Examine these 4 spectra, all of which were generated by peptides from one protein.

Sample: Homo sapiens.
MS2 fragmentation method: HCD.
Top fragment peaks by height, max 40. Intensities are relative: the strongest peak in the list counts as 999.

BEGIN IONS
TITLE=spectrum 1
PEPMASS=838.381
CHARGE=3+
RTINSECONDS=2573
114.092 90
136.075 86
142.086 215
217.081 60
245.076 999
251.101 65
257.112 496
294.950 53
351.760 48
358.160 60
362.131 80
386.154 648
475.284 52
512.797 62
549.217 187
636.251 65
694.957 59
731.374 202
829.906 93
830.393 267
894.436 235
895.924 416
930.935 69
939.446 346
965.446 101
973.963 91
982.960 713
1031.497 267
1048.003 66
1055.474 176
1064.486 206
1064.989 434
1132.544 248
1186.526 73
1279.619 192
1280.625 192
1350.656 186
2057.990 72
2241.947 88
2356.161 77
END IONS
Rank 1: (ac)-VDEYSSNPTQAFTHYNINQSR, firm, 99%
Assigned peaks: y6 731.374, y7 894.436, y8 1031.497, y9 1132.544, y10 1279.619, y11 1350.656, y15^2 895.924, y16^2 939.446, y17^2 982.960, y18^2 1064.486, y20^2 1186.526, b1 142.086, b2 257.112, b3 386.154, b4 549.217, b5 636.251, y14-18^2 829.906, y14-17^2 830.393, y16-17^2 930.935, y17-18^2 973.963, a1 114.092, a3 358.160, int(DE-28) 217.081, int(DE) 245.076, int(YS) 251.101, Y immonium 136.075, y18^2 isotope 1064.989, y10 isotope 1280.625

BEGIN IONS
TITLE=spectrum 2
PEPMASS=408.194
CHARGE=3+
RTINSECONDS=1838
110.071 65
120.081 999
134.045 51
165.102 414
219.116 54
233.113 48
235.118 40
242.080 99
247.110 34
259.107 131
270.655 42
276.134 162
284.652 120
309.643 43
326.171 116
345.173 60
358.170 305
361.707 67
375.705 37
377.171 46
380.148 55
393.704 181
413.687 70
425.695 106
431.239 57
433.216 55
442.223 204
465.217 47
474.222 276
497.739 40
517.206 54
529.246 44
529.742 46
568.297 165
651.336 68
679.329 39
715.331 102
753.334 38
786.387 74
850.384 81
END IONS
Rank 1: FQPPHVHM(ox)VD, firm, 99%
Assigned peaks: y1 134.045, y2 233.113, y3 380.148, y4 517.206, y4^2 259.107, y6 753.334, y6^2 377.171, y7 850.384, y7^2 425.695, y8^2 474.222, b2 276.134, y7-64 786.387, y8-64^2 442.223, y8-18^2 465.217, y9-18^2 529.246, y9-17^2 529.742, b6-17^2 345.173, int(M(ox)V-28) 219.116, int(PH) 235.118, int(M(ox)V) 247.110, int(PPHV) 431.239, int(PPHVH) 568.297, int(PPHVHM(ox)) 715.331, H immonium 110.071, F immonium 120.081

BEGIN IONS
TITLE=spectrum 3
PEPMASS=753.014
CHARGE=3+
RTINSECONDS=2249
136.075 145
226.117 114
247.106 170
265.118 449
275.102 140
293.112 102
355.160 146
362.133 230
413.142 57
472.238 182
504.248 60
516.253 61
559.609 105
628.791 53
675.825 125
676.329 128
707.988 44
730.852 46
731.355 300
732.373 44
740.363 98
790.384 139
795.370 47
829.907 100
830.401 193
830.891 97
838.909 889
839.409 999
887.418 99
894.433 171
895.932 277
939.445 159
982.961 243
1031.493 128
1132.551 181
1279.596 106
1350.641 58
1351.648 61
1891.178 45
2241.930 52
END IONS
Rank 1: EYSSNPTQAFTHYNINQSR, firm, 99%
Assigned peaks: y4 504.248, y7 894.433, y8 1031.493, y8^2 516.253, y9 1132.551, y10 1279.596, y11 1350.641, y11^2 675.825, y13^2 790.384, y14^2 838.909, y15^2 895.932, y16^2 939.445, y17^2 982.961, b2 293.112, y12-18^2 730.852, y12-17^2 731.355, y14-18^2 829.907, y14-17^2 830.401, y15-17^2 887.418, b2-18 275.102, b3-18 362.133, a2 265.118, Y immonium 136.075, y11^2 isotope 676.329, y14^2 isotope 839.409, y11 isotope 1351.648

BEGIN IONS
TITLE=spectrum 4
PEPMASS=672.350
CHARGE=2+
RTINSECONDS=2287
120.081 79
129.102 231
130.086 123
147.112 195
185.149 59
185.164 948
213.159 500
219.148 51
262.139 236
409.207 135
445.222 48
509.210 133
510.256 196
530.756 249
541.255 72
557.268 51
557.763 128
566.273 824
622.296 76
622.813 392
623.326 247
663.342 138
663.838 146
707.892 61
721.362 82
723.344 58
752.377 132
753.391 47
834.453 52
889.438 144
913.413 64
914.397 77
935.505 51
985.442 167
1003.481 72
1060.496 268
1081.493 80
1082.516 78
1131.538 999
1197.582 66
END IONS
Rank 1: VIAGNHELTFDK, firm, 99%
Assigned peaks: y1 147.112, y2 262.139, y3 409.207, y4 510.256, y6 752.377, y7 889.438, y7^2 445.222, y8 1003.481, y9 1060.496, y9^2 530.756, y10 1131.538, y10^2 566.273, y11^2 622.813, b2 213.159, b7 721.362, b8 834.453, b11 1197.582, y1-18 129.102, y1-17 130.086, y10-18^2 557.268, y10-17^2 557.763, a2 185.164, prec-18^2 663.342, prec-17^2 663.838, F immonium 120.081

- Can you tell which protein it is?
  Metallophosphoesterase MPPED2 (MPPED2, Q15777).

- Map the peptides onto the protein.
  VDEYSSNPTQAFTHYNINQSR (15-35), EYSSNPTQAFTHYNINQSR (17-35), FQPPHVHMVD (36-45), VIAGNHELTFDK (113-124).

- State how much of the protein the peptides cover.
  They cover 15% of the protein, 43 of its 294 residues.